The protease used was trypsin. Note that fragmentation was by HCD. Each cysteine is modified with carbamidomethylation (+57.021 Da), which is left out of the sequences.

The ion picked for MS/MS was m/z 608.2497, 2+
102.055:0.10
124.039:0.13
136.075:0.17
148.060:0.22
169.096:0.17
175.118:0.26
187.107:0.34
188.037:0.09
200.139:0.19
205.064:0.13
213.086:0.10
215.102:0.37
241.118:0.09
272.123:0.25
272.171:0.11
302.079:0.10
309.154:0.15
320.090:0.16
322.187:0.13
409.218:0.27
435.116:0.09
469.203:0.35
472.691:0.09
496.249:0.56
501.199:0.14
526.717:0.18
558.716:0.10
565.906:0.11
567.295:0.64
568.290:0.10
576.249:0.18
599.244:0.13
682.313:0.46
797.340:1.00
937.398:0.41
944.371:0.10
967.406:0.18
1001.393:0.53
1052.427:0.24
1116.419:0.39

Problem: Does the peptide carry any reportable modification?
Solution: Yes, specifically oxidation on M4.

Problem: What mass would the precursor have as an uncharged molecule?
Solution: Mass (neutral) 1214.485 Da, computed as (m/z − 1.00728) × 2.

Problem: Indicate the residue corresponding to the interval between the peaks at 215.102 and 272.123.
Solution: That is a gap of 57.021, so it matches glycine (G) (residue mass 57.021).

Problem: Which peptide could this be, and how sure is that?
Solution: VDGM(ox)DDASSFR - 99%

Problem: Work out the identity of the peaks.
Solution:
* 175.118 = y1+
* 187.107 = a2+
* 205.064 = int(GM(ox))
* 215.102 = b2+
* 272.123 = b3+
* 320.090 = int(DGM(ox))
* 322.187 = y2+
* 409.218 = y3+
* 435.116 = int(DGM(ox)D)
* 469.203 = y9-CH4SO++
* 472.691 = y8++
* 496.249 = y4+
* 501.199 = y9++
* 526.717 = y10-CH4SO++
* 558.716 = y10++
* 576.249 = prec-CH4SO++
* 599.244 = prec-H2O++
* 682.313 = y6+
* 797.340 = y7+
* 937.398 = y9-CH4SO+
* 944.371 = y8+
* 1001.393 = y9+
* 1052.427 = y10-CH4SO+
* 1116.419 = y10+

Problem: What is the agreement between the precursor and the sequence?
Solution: By calculation the m/z is 608.2510, which means an error of -2.1 ppm.

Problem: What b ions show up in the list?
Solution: b2 and b3.

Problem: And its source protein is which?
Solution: Unconventional myosin-Ia (MYO1A, Q9UBC5), residues 235 to 245.

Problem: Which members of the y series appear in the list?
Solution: y1, y2, y3, y4, y6, y7, y8, y9 and y10.